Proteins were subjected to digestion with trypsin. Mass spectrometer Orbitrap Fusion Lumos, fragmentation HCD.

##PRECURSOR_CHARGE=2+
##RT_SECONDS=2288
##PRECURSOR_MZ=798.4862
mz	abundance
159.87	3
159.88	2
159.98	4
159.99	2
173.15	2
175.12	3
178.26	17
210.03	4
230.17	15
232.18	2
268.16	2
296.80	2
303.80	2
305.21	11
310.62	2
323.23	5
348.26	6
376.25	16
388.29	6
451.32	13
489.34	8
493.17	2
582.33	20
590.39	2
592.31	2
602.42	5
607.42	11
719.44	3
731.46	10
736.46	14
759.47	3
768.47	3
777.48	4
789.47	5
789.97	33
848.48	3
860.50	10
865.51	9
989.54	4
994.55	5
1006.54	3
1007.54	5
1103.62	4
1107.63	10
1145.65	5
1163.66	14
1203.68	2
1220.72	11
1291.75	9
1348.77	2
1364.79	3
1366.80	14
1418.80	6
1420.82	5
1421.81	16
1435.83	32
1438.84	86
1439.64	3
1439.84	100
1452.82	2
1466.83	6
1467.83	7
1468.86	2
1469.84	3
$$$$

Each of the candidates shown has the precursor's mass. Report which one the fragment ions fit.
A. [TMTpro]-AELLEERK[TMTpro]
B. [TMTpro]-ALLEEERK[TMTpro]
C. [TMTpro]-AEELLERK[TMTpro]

Answer: B, [TMTpro]-ALLEEERK[TMTpro]. b and y ions that find a matching peak: 10 for A, 14 for B and 8 for C.

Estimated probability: 0.99
Identified fragments:
ion	m/z
intact tag	305.21
a1	348.26
b1	376.25
y1	451.32
b2	489.34
y2-NH3	590.39
b3	602.42
y2	607.42
y3-NH3	719.44
b4	731.46
y3	736.46
precursor-NH3++	789.97
y4-NH3	848.48
b5	860.50
y4	865.51
b6	989.54
y5	994.55
y6	1107.63
b7	1145.65
y7-NH3	1203.68
y7	1220.72